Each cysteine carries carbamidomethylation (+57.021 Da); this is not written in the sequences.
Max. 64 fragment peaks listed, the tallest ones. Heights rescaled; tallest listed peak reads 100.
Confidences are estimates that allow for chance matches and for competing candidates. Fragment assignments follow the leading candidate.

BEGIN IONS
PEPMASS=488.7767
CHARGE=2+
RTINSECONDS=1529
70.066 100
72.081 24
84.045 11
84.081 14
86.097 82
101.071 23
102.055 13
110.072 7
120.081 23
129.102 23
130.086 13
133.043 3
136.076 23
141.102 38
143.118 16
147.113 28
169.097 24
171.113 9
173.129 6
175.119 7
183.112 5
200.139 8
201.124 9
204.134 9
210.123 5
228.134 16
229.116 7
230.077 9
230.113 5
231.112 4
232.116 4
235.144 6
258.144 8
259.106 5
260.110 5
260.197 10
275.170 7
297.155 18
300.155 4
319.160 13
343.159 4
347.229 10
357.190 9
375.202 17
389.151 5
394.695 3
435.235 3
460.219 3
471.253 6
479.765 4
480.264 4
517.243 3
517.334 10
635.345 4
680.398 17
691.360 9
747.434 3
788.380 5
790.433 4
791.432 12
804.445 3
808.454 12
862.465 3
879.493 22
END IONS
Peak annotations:
* 70.066 = immonium P
* 86.097 = immonium L/I
* 141.102 = a2
* 147.113 = y1
* 169.097 = b2
* 129.102 = y1-18
* 136.076 = immonium Y
* 101.071 = immonium Q
* 879.493 = y8
* 297.155 = b3
* 680.398 = y6
* 143.118 = int GI-28
* 84.081 = immonium K-17
* 130.086 = y1-17
* 808.454 = y7
* 791.432 = y7-17
* 84.045 = immonium Q-17
* 517.334 = y5
* 260.197 = y2
* 347.229 = y3
* 201.124 = int IS
* 171.113 = int GI
* 258.144 = int GIS
* 173.129 = int IS-28
* 183.112 = int IS-18
* 480.264 = parent-17^2+
* 517.243 = b5
* 460.219 = b4
* 862.465 = y8-17
Best candidate: PAQYGISLK
Confidence: confident
Mods: none
Molecular formula: C45H73N11O13
Theoretical neutral mass: 975.5389 Da
Precursor mass error: -0.1 ppm
Explained intensity: 68%
Cleavages seen: 8 of 8
Species: Nezara viridula
Residues whose order the peaks leave open: none

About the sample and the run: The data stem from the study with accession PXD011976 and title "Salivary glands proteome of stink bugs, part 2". Sample organism: Nezara viridula. Sample details: material: salivary glands; sex and stage: mature female; extract: soluble protein extract, trypsin digest. Digestion of the proteins employed trypsin. The peptides were measured on Q Exactive Plus.